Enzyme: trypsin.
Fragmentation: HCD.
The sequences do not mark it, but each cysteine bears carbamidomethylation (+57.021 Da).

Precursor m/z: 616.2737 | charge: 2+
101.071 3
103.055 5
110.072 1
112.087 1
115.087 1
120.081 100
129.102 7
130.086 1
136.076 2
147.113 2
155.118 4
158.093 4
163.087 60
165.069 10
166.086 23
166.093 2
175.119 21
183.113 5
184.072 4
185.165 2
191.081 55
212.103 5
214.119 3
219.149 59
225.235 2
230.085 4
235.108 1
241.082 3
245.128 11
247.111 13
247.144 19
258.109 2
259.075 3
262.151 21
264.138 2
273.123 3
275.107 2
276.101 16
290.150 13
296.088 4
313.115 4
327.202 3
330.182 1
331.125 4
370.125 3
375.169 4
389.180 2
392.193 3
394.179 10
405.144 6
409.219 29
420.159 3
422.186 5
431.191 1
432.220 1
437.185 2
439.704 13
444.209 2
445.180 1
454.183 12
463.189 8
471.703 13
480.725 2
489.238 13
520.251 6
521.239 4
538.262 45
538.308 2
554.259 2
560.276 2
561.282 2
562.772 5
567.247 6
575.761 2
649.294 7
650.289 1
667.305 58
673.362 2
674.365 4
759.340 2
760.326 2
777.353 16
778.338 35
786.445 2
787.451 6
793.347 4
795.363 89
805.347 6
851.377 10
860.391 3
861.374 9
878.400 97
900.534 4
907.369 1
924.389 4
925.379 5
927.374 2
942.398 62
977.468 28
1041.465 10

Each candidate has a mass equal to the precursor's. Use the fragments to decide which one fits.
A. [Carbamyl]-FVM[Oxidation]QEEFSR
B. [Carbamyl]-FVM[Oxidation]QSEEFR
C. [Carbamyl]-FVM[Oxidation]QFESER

[Carbamyl]-FVM[Oxidation]QEEFSR (A).

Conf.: 85%
Annotation:
  175.119 y(1)
  262.151 y(2)
  409.219 y(3)
  538.262 y(4)
  667.305 y(5)
  795.363 y(6)
  942.398 y(7)
  471.703 y(7)(2+)
  1041.465 y(8)
  521.239 y(8)(2+)
  191.081 b(1)
  290.150 b(2)
  437.185 b(3)
  158.093 y(1)-NH3
  245.128 y(2)-NH3
  392.193 y(3)-NH3
  520.251 y(4)-H2O
  649.294 y(5)-H2O
  777.353 y(6)-H2O
  778.338 y(6)-NH3
  389.180 y(6)-H2O(2+)
  878.400 y(7)-CH4SO
  924.389 y(7)-H2O
  925.379 y(7)-NH3
  439.704 y(7)-CH4SO(2+)
  463.189 y(7)-NH3(2+)
  977.468 y(8)-CH4SO
  489.238 y(8)-CH4SO(2+)
  163.087 a(1)
  235.108 internal-FS
  247.111 internal-VM[Oxidation]
  258.109 internal-QE
  276.101 internal-M[Oxidation]Q
  375.169 internal-VM[Oxidation]Q
  405.144 internal-M[Oxidation]QE
  101.071 immonium Q
  112.087 immonium R-NH3
  120.081 immonium F